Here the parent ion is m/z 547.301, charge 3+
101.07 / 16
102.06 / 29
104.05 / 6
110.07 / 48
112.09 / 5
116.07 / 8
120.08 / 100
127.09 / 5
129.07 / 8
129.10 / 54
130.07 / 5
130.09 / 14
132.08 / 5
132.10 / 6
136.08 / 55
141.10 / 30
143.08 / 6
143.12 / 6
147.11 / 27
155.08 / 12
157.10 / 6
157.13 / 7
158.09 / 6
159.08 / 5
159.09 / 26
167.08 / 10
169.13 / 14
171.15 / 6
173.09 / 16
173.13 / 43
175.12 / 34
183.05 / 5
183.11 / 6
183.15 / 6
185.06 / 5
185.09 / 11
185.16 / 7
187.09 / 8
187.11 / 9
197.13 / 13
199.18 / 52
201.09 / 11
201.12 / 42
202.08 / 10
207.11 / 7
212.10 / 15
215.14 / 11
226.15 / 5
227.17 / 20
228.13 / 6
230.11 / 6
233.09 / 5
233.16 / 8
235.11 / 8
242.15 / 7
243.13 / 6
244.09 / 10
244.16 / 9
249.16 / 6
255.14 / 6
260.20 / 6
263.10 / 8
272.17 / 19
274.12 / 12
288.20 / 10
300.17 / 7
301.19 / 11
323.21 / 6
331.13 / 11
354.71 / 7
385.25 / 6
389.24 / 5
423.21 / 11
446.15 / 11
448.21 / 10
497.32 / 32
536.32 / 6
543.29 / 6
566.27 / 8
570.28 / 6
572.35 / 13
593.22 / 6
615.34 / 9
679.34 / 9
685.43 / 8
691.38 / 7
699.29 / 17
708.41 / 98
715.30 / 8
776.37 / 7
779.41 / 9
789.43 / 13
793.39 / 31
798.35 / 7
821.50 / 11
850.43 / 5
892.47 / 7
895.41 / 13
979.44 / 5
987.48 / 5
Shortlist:
  LLFDSNEIPNPPKR: high
Modified residues: none
Chemical formula: C74H118N20O22
Monoisotopic mass: 1638.8730 Da
Cleavages seen: 5 of 13
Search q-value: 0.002
Source protein: DREF transcription factor (Dref, O96083)
Protein positions: 606-619
Organism: Drosophila melanogaster
Measured neutral mass: 1638.881 Da
Residues whose order the peaks leave open: F3-E7, P9-N10, P11-K13
Fragment matches:
120.08 → imm. F
708.41 → y6
199.18 → a2
175.12 → y1
497.32 → y4
102.06 → imm. E
227.17 → b2
446.15 → internal-DSNE
331.13 → internal-SNE
821.50 → y7
354.71 → y6(2+)
323.21 → internal-PPK
158.09 → y1-17
249.16 → y4(2+)
112.09 → imm. R-17

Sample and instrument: Sample organism: Drosophila melanogaster. The enzyme used for digestion was trypsin. Precursors were fragmented using HCD; instrument: Q Exactive.